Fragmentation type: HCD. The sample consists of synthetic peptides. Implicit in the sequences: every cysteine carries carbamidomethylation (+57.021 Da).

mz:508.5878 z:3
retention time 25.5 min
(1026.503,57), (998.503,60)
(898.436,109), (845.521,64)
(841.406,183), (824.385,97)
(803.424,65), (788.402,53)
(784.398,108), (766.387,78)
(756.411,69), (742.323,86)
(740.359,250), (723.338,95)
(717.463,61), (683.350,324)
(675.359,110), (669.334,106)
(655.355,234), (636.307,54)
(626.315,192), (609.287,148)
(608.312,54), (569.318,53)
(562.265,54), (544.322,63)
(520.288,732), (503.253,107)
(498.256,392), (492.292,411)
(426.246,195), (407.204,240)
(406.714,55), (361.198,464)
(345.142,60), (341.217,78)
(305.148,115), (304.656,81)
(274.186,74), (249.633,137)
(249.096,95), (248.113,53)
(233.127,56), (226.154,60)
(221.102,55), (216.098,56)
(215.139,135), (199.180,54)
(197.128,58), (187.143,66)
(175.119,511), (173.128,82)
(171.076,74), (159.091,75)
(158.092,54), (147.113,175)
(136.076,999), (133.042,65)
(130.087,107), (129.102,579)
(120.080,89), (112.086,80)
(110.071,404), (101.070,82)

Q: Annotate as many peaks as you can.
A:
mz,ion
175.119,y1 +R
361.198,y2 +W
498.256,y3 +H
249.633,y3^2+
626.315,y4 +Q
740.359,y5 +N
841.406,y6 +T
407.204,b3 +RYS
520.288,b4 +L
683.350,b5 +Y
784.398,b6 +T
898.436,b7 +N
1026.503,b8 +Q
158.092,y1-NH3
609.287,y4-NH3
305.148,y4-NH3^2+
723.338,y5-NH3
824.385,y6-NH3
766.387,b6-H2O
492.292,a4
655.355,a5
998.503,a8
216.098,internal TN
101.070,immonium Q
110.071,immonium H
112.086,immonium R-NH3
136.076,immonium Y
159.091,immonium W

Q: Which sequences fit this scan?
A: RYSLYTNQHWR (near certain, 99%)

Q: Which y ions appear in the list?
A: y1, y2, y3, y4, y5 and y6.